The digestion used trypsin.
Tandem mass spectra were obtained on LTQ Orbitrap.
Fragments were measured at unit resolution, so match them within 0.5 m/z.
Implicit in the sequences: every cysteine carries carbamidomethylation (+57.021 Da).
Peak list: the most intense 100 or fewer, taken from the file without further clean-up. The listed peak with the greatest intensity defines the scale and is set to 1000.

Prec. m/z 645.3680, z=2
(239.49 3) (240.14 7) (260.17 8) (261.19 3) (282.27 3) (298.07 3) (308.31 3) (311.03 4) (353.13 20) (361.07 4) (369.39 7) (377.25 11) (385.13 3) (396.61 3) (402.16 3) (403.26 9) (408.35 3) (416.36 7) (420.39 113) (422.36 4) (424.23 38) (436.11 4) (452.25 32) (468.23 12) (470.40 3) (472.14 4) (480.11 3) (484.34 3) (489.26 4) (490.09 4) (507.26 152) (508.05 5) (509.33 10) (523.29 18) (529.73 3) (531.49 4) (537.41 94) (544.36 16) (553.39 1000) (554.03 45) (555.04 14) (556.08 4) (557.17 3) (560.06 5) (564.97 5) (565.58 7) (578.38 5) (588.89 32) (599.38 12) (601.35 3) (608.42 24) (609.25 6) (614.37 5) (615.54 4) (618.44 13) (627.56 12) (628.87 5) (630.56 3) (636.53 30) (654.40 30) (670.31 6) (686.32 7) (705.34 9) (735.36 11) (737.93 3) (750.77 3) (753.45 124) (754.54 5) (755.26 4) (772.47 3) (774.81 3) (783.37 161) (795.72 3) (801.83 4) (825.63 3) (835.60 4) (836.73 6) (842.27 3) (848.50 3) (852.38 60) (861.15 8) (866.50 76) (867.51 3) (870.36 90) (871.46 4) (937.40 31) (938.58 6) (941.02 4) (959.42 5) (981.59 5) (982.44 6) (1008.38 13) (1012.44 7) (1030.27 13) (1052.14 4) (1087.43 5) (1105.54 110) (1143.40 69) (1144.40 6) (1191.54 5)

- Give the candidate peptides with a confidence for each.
  IAPAALVFSCLK
Estimated confidence: confident

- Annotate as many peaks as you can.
  553.39 y10^2, 783.37 b8, 507.26 y4, 753.45 y6, 420.39 y3, 1105.54 y10, 537.41 b6, 870.36 b9, 866.50 y7, 1143.40 b11, 852.38 b9-H2O, 424.23 b5, 588.89 y11^2, 937.40 y8, 654.40 y5, 608.42 a7, 938.58 y8 isotope, 1144.40 b11 isotope, 754.54 y6 isotope, 871.46 b9 isotope, 867.51 y7 isotope

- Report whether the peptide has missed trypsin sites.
  No missed sites.

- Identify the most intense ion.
  That peak, m/z 553.39, is y10^2: the last 10 residues (PAALVFSCLK), charge 2+.

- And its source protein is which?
  HUPF2 (B1250G12.14, Q6H470), residues 579 to 590.